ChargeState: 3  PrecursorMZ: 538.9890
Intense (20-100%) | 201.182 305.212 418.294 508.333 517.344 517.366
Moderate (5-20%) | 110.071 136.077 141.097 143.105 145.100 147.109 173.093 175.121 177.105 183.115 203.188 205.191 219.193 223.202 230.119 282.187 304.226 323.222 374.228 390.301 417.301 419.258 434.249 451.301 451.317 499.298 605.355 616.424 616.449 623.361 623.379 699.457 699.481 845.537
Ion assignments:
451.317	y1 +K(itraq8)
508.333	y2 +G
623.361	y3 +D
418.294	b1 +(itraq8)-L
517.366	b2 +V
616.424	b3 +V
845.537	b6 +TAG
605.355	y3-H2O
699.481	b4-H2O
390.301	a1
305.212	cleaved tag
Likeliest peptide: (itraq8)-LVVTAGFDGK(itraq8), secure, 99%
Mods: an iTRAQ 8-plex tag on the N-terminus and an iTRAQ 8-plex tag on K10; Elemental formula: C60[13C]14H123N17[15N]2O20; Calculated monoisotopic mass: 1613.9602 Da; Matched intensity: 49%; Backbone bonds with an ion: 7 of 9; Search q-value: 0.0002; Neutral mass: 1613.945 Da

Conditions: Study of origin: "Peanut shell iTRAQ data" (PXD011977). Derived from Arachis hypogaea. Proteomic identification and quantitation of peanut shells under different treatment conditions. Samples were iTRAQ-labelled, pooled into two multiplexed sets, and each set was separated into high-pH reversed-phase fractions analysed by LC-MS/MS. Protease used: trypsin. These spectra were measured on TripleTOF 5600.